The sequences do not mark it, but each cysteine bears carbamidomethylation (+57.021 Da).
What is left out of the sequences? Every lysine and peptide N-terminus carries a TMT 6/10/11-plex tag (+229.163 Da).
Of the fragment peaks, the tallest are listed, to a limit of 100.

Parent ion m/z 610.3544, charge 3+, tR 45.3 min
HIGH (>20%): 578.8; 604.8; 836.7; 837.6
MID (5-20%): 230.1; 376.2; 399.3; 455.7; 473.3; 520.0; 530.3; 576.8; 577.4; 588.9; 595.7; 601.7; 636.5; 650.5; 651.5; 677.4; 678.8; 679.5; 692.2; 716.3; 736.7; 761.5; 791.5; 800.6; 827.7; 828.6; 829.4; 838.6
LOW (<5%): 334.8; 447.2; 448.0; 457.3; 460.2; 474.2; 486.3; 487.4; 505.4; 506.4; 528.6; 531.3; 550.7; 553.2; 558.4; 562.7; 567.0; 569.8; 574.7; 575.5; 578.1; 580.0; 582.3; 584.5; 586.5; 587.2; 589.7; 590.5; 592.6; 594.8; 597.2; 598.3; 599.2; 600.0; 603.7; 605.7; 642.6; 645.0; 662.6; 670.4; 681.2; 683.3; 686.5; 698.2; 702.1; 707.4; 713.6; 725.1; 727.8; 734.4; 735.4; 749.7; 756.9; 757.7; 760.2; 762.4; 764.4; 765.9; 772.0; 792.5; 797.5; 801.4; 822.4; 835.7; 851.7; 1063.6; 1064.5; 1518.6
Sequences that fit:
1) GCYAKNFGPK (prob. 99%)
Molecular formula: C75[13C]12H136N17[15N]3O20S
Theoretical neutral mass: 1828.0274 Da
Explained intensity: 23%
Identified fragments: 376.2 [y(1)]; 447.2 [b(2)]; 473.3 [y(2)]; 474.2 [y(2) M+1]; 520.0 [b(5) 2+]; 530.3 [y(3)]; 531.3 [y(3) M+1]; 576.8 [b(6) 2+]; 582.3 [a(3)]; 604.8 [p-H2O 3+]; 650.5 [b(7) 2+]; 677.4 [y(4)]; 678.8 [b(8) 2+]; 681.2 [b(4)]; 692.2 [y(8) 2+]; 772.0 [y(9) 2+]; 791.5 [y(5)]; 792.5 [y(5) M+1]

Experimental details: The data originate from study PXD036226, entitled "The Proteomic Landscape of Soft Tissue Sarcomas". organism=Homo sapiens. Sample conditions: material: formalin-fixed paraffin-embedded tumour tissue; clinical group: soft tissue sarcoma; mixed: 10 sarcoma patient samples plus pooled reference; fraction: high-pH fraction 04. The digesting enzyme was trypsin. Fragmentation by CID; spectra measured on Orbitrap Fusion Lumos. Expect fragment mass errors of up to 0.5 m/z.